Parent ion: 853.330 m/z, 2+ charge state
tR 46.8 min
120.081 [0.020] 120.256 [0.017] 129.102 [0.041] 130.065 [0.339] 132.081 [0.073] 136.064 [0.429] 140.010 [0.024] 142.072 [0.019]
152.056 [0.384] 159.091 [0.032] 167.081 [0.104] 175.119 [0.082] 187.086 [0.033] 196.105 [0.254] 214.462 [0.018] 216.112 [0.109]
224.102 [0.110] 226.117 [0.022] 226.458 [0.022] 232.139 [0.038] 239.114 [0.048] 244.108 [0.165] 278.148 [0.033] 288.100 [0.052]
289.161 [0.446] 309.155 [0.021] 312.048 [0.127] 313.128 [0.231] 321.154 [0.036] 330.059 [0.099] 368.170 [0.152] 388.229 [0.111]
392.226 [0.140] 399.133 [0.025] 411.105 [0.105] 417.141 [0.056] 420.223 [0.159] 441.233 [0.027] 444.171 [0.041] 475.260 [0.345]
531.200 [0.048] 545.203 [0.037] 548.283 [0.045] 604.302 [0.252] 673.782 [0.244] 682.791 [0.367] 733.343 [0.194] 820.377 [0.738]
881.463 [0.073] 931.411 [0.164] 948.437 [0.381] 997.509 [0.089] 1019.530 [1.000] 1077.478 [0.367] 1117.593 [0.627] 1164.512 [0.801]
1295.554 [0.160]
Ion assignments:
m/z 1164.512: y11
m/z 820.377: y8
m/z 289.161: y3
m/z 948.437: y9
m/z 682.791: y13-H3PO4^2
m/z 1077.478: y10
m/z 475.260: y5
m/z 604.302: y6
m/z 313.128: b3-H3PO4
m/z 733.343: y7
m/z 244.108: b2
m/z 931.411: y9-NH3
m/z 1295.554: y12
m/z 388.229: y4
m/z 216.112: a2
m/z 411.105: b3
m/z 175.119: y1
m/z 531.200: b5-H3PO4
m/z 444.171: b4-H3PO4
m/z 232.139: y2
m/z 159.091: Imm-W
Peptide: GWS(ph)MSEQSEESVGGR
P(correct): 99%
Competing matches: -
Chemical formula: C65H101N20O30PS
Intensity explained: 51%
Protein match: LIM domain and actin-binding protein 1 (LIMA1, Q9UHB6)
Taxon: Homo sapiens
Measured neutral mass: 1704.645 Da
Residues the ladder does not order: G1-W2

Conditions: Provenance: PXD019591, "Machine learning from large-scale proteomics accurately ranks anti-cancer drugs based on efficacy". Organism(s): Homo sapiens. Experimental condition: material: cancer cell line. The protease here was trypsin. Which instrument? Q Exactive Plus.